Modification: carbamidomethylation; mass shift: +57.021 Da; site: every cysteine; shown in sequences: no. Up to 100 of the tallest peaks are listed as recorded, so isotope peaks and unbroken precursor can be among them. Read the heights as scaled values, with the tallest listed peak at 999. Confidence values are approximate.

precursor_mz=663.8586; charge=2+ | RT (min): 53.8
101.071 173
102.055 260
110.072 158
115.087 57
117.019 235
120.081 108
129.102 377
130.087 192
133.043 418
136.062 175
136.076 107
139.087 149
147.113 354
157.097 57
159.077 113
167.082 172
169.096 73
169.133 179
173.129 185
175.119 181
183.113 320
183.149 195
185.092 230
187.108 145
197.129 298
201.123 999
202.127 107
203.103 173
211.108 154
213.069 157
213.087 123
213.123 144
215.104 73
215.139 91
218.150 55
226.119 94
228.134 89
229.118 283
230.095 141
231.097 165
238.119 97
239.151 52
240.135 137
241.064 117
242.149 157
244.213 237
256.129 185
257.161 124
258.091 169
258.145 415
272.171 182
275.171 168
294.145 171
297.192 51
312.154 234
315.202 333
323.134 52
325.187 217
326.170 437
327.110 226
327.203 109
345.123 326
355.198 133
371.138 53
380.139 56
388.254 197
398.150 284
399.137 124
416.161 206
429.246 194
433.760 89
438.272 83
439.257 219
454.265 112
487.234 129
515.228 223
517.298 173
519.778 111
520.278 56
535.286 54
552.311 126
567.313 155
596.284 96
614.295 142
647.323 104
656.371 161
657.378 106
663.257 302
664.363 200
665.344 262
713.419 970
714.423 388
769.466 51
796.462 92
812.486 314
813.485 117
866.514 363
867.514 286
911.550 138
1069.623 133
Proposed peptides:
1. CPSAVVPVELQK	99%
PTMs: only the fixed ones
Elemental formula: C58H99N15O18S
Error: +1.0 ppm
Cleavages seen: 9 of 11
Organism: Homo sapiens
Peak assignments:
101.071: immonium Q
102.055: immonium E
129.102: y1-H2O
130.087: y1-NH3
133.043: a1
147.113: y1
230.095: a2
238.119: int PSA-H2O
256.129: int PSA
257.161: y2-H2O
258.091: b2
258.145: y2-NH3
275.171: y2
326.170: int PVE
327.110: b3-H2O
345.123: b3
355.198: int PSAV
388.254: y3
398.150: b4-H2O
416.161: b4
439.257: int PVEL
454.265: int PSAVV
487.234: a5
515.228: b5
517.298: y4
567.313: int PVELQ
596.284: b6-H2O
614.295: b6
713.419: y6
714.423: y6 isotope
812.486: y7
813.485: y7 isotope
911.550: y8
1069.623: y10

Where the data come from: Taxonomy: Homo sapiens. Sample conditions: material: primary macrophages; treatment: uninfected; time: 6 h; extract: phosphopeptide enrichment (iron affinity); method: Q Exactive positive DDA top10 HCD, 110 min gradient. Acquired with HCD fragmentation.